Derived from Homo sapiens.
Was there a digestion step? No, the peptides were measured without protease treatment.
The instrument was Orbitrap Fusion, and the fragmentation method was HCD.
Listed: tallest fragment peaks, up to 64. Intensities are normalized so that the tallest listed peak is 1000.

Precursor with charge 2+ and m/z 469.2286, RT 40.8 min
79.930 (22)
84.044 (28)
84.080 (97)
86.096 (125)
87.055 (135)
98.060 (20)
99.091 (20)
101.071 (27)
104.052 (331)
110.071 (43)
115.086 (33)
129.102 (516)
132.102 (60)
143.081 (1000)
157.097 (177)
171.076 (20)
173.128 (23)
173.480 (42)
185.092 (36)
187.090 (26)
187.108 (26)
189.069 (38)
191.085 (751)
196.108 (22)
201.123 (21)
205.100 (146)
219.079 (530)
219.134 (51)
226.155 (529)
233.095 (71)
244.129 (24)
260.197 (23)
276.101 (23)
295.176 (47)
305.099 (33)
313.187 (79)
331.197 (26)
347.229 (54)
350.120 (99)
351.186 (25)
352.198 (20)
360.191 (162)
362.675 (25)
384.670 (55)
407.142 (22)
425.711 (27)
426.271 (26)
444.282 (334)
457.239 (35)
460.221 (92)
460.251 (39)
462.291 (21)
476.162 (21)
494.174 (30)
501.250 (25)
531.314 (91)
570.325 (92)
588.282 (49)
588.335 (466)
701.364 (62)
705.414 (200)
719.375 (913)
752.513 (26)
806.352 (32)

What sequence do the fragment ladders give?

For the precursor at m/z 469.2286 in charge state 2+, the neutral mass is 936.443 Da.

y ladder (C-terminus first), start = water + proton (19.018):
y1 132.102: +113.084 = L/I
y2 219.134: +87.032 = S
y3 347.229: +128.095 = K
y4 444.282: +97.053 = P
y5 531.314: +87.032 = S
y6 588.335: +57.021 = G
y7 719.375: +131.040 = M
Taking the last y ion from MH+ leaves 218.07 = possibly A + M(+15.99), or M + S

b series, N-terminal residue first, counted from a proton (1.007):
b2 219.079: +218.072 = possibly A + M(+15.99), or M + S
b3 350.120: +131.041 = M
b4 407.142: +57.022 = G
b5 494.174: +87.032 = S
b 806.352: +312.178 = residues not identified by this step
From the final b ion to the full peptide (MH+, water subtracted): 113.09 = L/I

Combined: {218.072}MGSPKSL. These steps give only the mass of each gap. L stands for leucine or isoleucine, which have the same mass.

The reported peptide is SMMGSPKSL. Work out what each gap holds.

Gap 218.072 -> SM (218.073)
Calculated mass 936.441 Da; observed 936.443 Da.

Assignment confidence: 99%
Fragment annotation:
  132.102 y1 +L
  219.134 y2 +S
  347.229 y3 +K
  444.282 y4 +P
  531.314 y5 +S
  588.335 y6 +G
  719.375 y7 +M
  360.191 y7²⁺
  425.711 y8²⁺ +M
  219.079 b2 +SM
  350.120 b3 +M
  407.142 b4 +G
  494.174 b5 +S
  806.352 b8 +PKS
  201.123 y2-H2O
  426.271 y4-H2O
  570.325 y6-H2O
  701.364 y7-H2O
  351.186 y7-H2O²⁺
  476.162 b5-H2O
  191.085 a2
  460.221 p-H2O²⁺
  157.097 int(SP-CO)
  185.092 int(SP)
  189.069 int(MG)
  226.155 int(PK)
  276.101 int(MGS)
  295.176 int(SPK-H2O)
  313.187 int(SPK)
  84.080 imm. K-NH3
  86.096 imm. L/I
  104.052 imm. M